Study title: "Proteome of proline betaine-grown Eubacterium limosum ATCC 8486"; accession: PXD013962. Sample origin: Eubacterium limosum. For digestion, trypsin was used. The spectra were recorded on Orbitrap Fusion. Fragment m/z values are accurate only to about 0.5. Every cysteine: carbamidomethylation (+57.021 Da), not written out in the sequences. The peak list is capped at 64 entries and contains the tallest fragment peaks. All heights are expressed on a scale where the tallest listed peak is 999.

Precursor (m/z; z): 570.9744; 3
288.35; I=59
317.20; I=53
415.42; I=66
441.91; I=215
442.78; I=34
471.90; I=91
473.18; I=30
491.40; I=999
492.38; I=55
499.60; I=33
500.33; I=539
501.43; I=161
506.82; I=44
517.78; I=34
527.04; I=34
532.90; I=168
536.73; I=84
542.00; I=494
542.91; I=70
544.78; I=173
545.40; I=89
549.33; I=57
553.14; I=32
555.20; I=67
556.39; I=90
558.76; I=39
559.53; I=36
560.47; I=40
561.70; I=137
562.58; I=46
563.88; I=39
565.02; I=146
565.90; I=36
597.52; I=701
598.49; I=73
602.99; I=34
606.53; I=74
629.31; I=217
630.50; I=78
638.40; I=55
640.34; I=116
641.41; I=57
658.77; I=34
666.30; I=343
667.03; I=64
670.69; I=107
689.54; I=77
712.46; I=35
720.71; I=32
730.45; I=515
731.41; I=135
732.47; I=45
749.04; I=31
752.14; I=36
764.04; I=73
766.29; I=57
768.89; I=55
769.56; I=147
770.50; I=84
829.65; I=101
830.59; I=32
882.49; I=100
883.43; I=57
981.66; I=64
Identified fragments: 288.35 = y2+ | 317.20 = b3+ | 415.42 = y7++ | 441.91 = b8++ | 471.90 = y8++ | 491.40 = b9++ | 500.33 = y4+ | 501.43 = y4+ isotope | 532.90 = b10-H2O++ | 536.73 = y9++ | 542.00 = b10++ | 565.02 = parent-H2O+++ | 597.52 = b11-H2O++ | 629.31 = y5+ | 630.50 = y5+ isotope | 640.34 = b6+ | 641.41 = b6+ isotope | 730.45 = y6+ | 731.41 = y6+ isotope | 829.65 = y7+ | 830.59 = y7+ isotope | 882.49 = b8+ | 883.43 = b8+ isotope | 981.66 = b9+
Assignment: CGVPLIEIVTEPDIR
Probability: 0.99
Lower-ranked matches: none in contention
Modified residues: only the fixed ones
Precursor error: -0.5 ppm
Intensity explained: 66%
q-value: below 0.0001
Neutral mass: 1709.901 Da
Order taken from the database: C1-V3, P4-I6, P12-D13, I14-R15